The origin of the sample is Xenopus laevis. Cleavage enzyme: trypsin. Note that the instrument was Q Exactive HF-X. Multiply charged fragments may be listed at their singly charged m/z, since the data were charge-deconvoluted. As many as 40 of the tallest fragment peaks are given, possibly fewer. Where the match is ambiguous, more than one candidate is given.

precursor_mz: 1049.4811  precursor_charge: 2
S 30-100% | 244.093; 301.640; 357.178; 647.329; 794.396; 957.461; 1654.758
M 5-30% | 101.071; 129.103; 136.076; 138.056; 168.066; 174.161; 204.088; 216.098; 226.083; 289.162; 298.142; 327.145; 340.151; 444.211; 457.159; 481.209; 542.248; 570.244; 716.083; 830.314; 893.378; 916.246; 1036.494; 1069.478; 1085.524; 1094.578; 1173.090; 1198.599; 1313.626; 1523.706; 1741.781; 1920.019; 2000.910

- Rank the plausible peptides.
  NELSPEDDLQYFPNFNR 0.99

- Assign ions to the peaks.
  289.162 -> y2, 647.329 -> y5, 794.396 -> y6, 957.461 -> y7, 1085.524 -> y8, 1198.599 -> y9, 1313.626 -> y10, 1654.758 -> y13, 1741.781 -> y14, 244.093 -> b2, 357.178 -> b3, 444.211 -> b4, 226.083 -> b2-H2O, 340.151 -> b3-NH3, 216.098 -> a2, 457.159 -> int PEDD, 570.244 -> int PEDDL, 101.071 -> Q immonium, 136.076 -> Y immonium